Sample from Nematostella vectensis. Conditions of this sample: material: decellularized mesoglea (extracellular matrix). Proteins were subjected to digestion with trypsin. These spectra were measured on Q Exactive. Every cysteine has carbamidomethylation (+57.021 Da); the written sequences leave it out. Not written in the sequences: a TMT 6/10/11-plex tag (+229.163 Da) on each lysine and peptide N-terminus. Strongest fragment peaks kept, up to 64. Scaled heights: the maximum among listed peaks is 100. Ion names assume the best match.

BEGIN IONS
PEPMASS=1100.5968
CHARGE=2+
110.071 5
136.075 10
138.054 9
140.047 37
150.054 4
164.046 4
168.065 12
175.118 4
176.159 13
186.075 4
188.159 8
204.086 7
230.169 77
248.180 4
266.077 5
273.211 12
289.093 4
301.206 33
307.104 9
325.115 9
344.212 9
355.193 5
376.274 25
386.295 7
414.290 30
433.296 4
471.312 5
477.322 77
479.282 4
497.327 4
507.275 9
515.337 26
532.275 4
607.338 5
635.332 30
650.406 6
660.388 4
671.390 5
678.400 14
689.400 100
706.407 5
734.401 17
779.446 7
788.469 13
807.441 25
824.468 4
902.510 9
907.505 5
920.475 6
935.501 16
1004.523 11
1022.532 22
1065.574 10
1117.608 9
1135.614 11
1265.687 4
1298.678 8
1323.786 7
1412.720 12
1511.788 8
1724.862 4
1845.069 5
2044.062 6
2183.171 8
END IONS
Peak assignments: 376.27 -> y1 +K, 477.32 -> y2 +T, 689.40 -> y4 +PD, 788.47 -> y5 +V, 902.51 -> y6 +N, 1065.57 -> y7 +Y, 1265.69 -> y9 +SL, 301.21 -> b1 +A, 414.29 -> b2 +L, 515.34 -> b3 +T, 678.40 -> b4 +Y, 807.44 -> b5 +E, 935.50 -> b6 +Q, 1022.53 -> b7 +S, 1135.61 -> b8 +L, 1298.68 -> b9 +Y, 1412.72 -> b10 +N, 1511.79 -> b11 +V, 671.39 -> y4-H2O, 497.33 -> b3-H2O, 660.39 -> b4-H2O, 1004.52 -> b7-H2O, 1117.61 -> b8-H2O, 273.21 -> a1, 386.30 -> a2, 650.41 -> a4, 779.45 -> a5, 907.51 -> a6, 136.08 -> Y immonium, 230.17 -> whole tag
Proposed peptides: {"ALTYEQSLYNVPDTK": "confident"}
Modifications: only the fixed ones | Chemical formula: C94[13C]8H160N20[15N]2O31 | Calculated monoisotopic mass: 2199.1829 Da | Mass error: -1.7 ppm | Intensity explained: 69% | Cleavages seen: 13 of 14 | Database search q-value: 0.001 | Species: Nematostella vectensis | Neutral mass: 2199.179 Da | Peptide ends: one end was not made by the enzyme